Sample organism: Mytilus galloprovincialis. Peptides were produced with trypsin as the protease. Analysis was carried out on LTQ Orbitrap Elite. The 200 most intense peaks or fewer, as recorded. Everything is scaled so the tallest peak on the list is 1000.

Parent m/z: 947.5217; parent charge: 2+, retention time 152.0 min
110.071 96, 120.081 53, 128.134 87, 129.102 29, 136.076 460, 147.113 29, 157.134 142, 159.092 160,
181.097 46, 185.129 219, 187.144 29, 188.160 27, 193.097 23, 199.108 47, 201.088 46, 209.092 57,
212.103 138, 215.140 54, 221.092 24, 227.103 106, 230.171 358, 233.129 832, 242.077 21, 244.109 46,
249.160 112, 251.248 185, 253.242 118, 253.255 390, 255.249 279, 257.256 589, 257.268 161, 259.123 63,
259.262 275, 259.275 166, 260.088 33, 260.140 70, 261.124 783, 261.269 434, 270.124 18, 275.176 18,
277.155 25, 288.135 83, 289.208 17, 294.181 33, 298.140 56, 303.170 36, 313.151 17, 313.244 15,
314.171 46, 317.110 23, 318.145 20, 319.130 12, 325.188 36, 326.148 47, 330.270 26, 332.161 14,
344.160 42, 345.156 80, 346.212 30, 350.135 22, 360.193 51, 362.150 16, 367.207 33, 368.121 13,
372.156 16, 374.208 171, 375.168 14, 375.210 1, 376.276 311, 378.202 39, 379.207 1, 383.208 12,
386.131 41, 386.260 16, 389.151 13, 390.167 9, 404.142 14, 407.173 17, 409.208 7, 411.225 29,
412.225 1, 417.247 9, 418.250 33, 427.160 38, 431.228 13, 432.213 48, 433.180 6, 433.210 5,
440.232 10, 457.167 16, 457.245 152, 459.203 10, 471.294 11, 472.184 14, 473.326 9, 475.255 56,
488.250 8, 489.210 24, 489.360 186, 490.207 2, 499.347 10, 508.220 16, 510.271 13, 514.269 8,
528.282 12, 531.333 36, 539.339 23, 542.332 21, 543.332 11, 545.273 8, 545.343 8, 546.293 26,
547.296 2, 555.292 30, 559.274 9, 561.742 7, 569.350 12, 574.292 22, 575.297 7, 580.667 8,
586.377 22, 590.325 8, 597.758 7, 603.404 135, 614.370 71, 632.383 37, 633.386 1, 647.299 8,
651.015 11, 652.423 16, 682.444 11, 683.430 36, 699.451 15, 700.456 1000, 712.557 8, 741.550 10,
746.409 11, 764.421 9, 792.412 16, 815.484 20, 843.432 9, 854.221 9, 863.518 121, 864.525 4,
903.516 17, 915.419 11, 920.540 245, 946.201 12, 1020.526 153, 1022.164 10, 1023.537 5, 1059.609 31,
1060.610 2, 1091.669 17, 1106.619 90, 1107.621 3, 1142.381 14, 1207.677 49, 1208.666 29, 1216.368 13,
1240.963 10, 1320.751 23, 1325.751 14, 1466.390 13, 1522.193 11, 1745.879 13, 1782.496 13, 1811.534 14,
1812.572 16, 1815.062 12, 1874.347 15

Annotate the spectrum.
128.134 is reporter ion, 136.076 is immonium Y, 157.134 is a_2, 159.092 is immonium W, 185.129 is b_2, 230.171 is whole tag, 298.140 is internal AEP, 314.171 is b_3, 318.145 is internal GYP, 325.188 is internal PNL, 345.156 is internal TWG, 360.193 is internal YIT-H2O, 372.156 is internal EPY-H2O, 374.208 is internal PYI, 375.168 is internal YPN, 375.210 is internal PYI M+1, 376.276 is y_1, 378.202 is internal YIT, 379.207 is internal YIT M+1, 390.167 is internal EPY, 407.173 is internal WGY, 411.225 is b_4, 412.225 is b_4 M+1, 475.255 is internal PYIT, 488.250 is internal YPNL, 489.360 is y_2, 508.220 is internal TWGY, 546.293 is a_5, 547.296 is a_5 M+1, 574.292 is b_5, 575.297 is b_5 M+1, 586.377 is y_3-NH3, 603.404 is y_3, 682.444 is y_4-H2O, 683.430 is y_4-NH3, 700.456 is y_4, 863.518 is y_5, 864.525 is y_5 M+1, 903.516 is y_6-NH3, 920.540 is y_6, 1106.619 is y_7, 1107.621 is y_7 M+1, 1207.677 is y_8, 1320.751 is y_9

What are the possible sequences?
IAEPYITWGYPNLK[+229.1629], firm, 99%

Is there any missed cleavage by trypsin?
Zero.